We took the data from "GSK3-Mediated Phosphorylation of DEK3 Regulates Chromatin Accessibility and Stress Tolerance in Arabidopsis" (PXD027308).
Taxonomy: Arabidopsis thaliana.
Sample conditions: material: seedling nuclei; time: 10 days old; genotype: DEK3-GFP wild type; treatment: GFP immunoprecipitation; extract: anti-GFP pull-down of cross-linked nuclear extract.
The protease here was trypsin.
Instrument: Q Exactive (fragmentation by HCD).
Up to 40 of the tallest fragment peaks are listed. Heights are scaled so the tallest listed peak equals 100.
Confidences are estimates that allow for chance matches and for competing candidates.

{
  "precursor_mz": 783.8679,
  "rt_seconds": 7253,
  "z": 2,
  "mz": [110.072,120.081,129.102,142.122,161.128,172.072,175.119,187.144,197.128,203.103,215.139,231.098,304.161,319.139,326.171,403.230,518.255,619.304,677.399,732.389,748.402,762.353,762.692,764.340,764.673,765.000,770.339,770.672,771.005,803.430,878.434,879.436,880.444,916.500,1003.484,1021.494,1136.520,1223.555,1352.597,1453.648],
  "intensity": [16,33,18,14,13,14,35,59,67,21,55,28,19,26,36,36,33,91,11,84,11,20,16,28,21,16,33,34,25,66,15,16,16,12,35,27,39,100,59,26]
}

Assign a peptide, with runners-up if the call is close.
ITESDW[+31.9898]ALTDVER, probability 0.90

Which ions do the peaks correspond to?
1223.555 y(10) | 619.304 y(5) | 732.389 y(6) | 197.128 b(2)-H2O | 803.430 y(7) | 187.144 a(2) | 1352.597 y(11) | 215.139 b(2) | 1136.520 y(9) | 326.171 b(3)-H2O | 403.230 y(3) | 1003.484 y(8)-H2O | 175.119 y(1) | 518.255 y(4) | 231.098 internal TE | 1021.494 y(8) | 1453.648 y(12) | 203.103 internal TE-CO | 304.161 y(2)